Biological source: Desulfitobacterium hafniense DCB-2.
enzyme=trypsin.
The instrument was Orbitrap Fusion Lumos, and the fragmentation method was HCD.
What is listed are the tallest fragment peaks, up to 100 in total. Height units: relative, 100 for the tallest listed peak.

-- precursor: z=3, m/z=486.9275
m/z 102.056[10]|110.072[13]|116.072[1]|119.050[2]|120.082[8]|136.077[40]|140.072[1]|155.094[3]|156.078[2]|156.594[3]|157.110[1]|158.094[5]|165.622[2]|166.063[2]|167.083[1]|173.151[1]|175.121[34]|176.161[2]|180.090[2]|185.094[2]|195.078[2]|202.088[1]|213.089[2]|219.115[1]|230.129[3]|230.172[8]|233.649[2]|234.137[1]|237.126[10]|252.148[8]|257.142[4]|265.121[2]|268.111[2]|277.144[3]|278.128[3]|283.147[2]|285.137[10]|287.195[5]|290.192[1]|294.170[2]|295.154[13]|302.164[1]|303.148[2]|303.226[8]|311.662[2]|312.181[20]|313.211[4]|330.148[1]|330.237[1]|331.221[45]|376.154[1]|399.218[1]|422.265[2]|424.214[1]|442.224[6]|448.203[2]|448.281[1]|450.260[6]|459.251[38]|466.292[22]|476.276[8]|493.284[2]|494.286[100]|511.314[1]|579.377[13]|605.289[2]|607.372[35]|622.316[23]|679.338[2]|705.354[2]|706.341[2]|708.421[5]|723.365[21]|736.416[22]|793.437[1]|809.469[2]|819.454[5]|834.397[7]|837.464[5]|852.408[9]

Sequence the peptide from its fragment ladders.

The uncharged mass of the precursor at m/z 486.9275 (3+) is 1457.761 Da.

From a start of water plus a proton (19.018), the y ions read from the C-terminal end:
y1 175.121: +156.103 = R
y2 312.181: +137.060 = H
y3 459.251: +147.070 = F
y4 622.316: +163.065 = Y
y5 723.365: +101.049 = T
y6 852.408: +129.043 = E
MH+ minus the last y ion: 606.36 = a gap of unknown composition

With a proton (1.007) as the starting point, the b ladder from the N-terminus reads:
b1 331.221: +330.214 = T with the terminal +229.16
b2 494.286: +163.065 = Y
b3 607.372: +113.086 = L/I
b4 736.416: +129.044 = E
b5 837.464: +101.048 = T

The match is [TMT6plex]-TYIETYFHR (calculated mass 1457.751 Da). Telling L from I takes more than these masses.

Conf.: very high, 99%
Peak annotations: 102.056 = immonium E, 110.072 = immonium H, 120.082 = immonium F, 136.077 = immonium Y, 156.594 = y2^2, 157.110 = y1-H2O, 158.094 = y1-NH3, 175.121 = y1, 230.129 = y3^2, 230.172 = intact tag, 237.126 = int(TY-CO), 257.142 = int(FH-CO), 265.121 = int(TY), 285.137 = int(FH), 294.170 = y2-H2O, 295.154 = y2-NH3, 303.148 = y4-NH3^2, 303.226 = a1, 311.662 = y4^2, 312.181 = y2, 331.221 = b1, 442.224 = y3-NH3, 448.203 = int(YFH), 459.251 = y3, 466.292 = a2, 476.276 = b2-H2O, 494.286 = b2, 579.377 = a3, 605.289 = y4-NH3, 607.372 = b3, 622.316 = y4, 705.354 = y5-H2O, 706.341 = y5-NH3, 708.421 = a4, 723.365 = y5, 736.416 = b4, 809.469 = a5, 819.454 = b5-H2O, 834.397 = y6-H2O, 837.464 = b5, 852.408 = y6